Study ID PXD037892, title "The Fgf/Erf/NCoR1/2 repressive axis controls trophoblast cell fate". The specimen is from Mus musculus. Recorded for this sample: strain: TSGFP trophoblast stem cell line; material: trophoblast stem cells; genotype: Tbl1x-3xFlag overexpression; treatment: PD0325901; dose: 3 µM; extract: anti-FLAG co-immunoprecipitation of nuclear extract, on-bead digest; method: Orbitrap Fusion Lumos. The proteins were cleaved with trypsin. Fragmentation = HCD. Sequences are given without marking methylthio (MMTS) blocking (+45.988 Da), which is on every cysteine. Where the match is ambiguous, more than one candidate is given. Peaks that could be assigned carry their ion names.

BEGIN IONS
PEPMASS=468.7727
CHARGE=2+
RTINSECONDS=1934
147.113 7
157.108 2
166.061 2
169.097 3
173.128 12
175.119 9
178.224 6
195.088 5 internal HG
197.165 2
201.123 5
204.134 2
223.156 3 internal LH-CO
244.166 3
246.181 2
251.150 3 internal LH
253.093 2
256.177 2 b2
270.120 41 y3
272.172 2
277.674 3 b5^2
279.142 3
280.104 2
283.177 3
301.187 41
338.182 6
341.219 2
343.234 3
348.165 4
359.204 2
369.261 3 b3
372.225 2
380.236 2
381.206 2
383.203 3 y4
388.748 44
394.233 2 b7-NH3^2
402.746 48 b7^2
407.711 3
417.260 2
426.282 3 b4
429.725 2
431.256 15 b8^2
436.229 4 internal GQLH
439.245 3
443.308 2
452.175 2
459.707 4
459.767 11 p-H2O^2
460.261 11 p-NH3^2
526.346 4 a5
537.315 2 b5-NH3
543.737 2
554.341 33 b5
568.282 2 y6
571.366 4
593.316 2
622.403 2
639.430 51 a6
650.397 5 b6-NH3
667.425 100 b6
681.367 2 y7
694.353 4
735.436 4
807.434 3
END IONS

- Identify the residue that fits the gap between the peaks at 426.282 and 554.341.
  The residue mass of glutamine (Q) is 128.059, which matches the gap of 128.059.

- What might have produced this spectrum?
  RVLGQLHGG
Probability correct: 99%
Runners-up: none